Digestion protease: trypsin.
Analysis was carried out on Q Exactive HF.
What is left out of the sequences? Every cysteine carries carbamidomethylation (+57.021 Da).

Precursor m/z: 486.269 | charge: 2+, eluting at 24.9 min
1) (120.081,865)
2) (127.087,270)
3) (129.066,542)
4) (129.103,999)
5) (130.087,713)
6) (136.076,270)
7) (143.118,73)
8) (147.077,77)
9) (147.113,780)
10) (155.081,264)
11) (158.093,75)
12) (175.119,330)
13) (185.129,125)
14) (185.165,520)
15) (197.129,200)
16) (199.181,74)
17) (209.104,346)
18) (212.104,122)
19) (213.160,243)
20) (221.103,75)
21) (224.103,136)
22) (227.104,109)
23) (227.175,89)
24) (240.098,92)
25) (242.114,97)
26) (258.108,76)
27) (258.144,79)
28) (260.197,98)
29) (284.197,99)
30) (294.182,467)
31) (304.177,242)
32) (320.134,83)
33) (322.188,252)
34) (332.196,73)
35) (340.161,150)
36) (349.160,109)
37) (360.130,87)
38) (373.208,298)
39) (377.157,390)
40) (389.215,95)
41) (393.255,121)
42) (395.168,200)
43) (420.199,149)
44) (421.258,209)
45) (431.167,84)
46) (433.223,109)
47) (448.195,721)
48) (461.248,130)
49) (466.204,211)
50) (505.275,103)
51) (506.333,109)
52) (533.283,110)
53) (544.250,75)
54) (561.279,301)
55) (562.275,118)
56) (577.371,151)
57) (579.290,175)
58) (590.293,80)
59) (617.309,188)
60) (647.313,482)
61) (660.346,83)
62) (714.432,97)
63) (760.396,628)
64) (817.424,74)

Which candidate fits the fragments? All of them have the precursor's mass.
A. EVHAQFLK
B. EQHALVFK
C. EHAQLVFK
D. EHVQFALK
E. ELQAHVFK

It's B: EQHALVFK.

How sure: 0.99
What each peak is:
  120.081 imm F
  129.103 y1-H2O
  130.087 y1-NH3
  147.113 y1
  240.098 b2-H2O
  258.108 b2
  284.197 ALV internal
  294.182 y2
  322.188 HAL internal
  377.157 b3-H2O
  395.168 b3
  421.258 HALV internal
  448.195 b4-H2O
  466.204 b4
  506.333 y4
  561.279 b5-H2O
  577.371 y5
  579.290 b5
  660.346 b6-H2O
  714.432 y6
Probably co-isolated: GPSIMPGGQK (2+, m/z 486.25): b2 155.081, b3 242.114, y3 332.196, y4 389.215, y6 617.309, y8 817.424